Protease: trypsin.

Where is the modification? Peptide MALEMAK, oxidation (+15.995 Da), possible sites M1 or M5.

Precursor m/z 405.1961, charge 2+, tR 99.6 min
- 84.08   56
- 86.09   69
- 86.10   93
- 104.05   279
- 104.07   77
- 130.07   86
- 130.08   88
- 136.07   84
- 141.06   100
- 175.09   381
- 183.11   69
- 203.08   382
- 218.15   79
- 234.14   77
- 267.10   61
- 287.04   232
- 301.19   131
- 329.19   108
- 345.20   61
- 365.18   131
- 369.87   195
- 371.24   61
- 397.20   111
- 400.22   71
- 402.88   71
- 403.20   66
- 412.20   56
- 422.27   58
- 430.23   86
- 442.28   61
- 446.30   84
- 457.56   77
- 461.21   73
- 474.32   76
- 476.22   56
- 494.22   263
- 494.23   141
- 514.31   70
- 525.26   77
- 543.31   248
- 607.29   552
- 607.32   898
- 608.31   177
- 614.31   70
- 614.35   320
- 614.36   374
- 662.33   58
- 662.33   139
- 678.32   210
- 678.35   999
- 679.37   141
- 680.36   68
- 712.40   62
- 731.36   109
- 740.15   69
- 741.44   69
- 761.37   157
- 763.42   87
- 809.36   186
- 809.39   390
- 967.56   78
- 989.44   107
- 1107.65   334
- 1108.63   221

What is seen for b2 at 203.08, y5 at 607.32 and y6 at 678.35 fits M5 and does not fit M1. The modified site is M5, giving MALEM[Oxidation]AK.

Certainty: fairly confident
Labelled peaks: 218.15 is y2, 365.18 is y3, 494.23 is y4, 607.32 is y5, 678.35 is y6, 203.08 is b2, 301.19 is y3-CH4SO, 430.23 is y4-CH4SO, 476.22 is y4-H2O, 614.35 is y6-CH4SO, 809.39 is precursor, 86.09 is Imm-L/I, 104.05 is Imm-M